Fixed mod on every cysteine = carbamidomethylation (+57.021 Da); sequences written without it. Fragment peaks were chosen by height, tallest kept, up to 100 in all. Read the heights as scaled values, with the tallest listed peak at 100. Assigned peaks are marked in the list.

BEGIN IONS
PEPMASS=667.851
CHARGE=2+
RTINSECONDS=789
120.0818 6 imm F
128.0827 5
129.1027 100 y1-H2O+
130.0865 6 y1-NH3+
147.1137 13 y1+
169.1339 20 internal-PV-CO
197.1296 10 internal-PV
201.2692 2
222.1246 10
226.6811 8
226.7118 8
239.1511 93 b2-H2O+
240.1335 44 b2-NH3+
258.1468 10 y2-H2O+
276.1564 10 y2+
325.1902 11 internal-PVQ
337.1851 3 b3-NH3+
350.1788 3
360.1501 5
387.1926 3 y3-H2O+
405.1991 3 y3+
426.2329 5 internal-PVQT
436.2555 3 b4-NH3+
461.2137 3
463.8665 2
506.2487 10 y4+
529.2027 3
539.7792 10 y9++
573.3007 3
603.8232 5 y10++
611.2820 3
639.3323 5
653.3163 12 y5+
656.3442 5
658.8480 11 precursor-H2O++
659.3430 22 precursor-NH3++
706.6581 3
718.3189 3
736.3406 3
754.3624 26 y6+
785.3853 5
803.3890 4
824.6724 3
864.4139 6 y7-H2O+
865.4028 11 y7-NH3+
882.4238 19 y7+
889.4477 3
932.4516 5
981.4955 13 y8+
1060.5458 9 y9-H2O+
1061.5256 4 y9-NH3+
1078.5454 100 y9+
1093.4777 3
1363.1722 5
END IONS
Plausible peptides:
* QKPVQTFTEEK (confidence 99%)
Theoretical neutral mass: 1333.6878 Da
Intensity explained: 86%
Bonds covered: 10 of 10
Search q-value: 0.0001
Source protein: Tropomodulin-3 (TMOD3, Q9NYL9)
Position in protein: 102-112
Observed mass: 1333.687 Da
Residues the ladder does not order: none

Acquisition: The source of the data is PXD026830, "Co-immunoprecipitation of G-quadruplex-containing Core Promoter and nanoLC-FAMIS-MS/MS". The sample derives from Homo sapiens. Sample conditions: strain: HEK293T; material: nuclear extract; extract: pull-down with biotinylated G4-containing core promoter DNA; treatment: vehicle (DMSO). Peptides were produced with trypsin as the protease. Instrument: Orbitrap Exploris 480, HCD.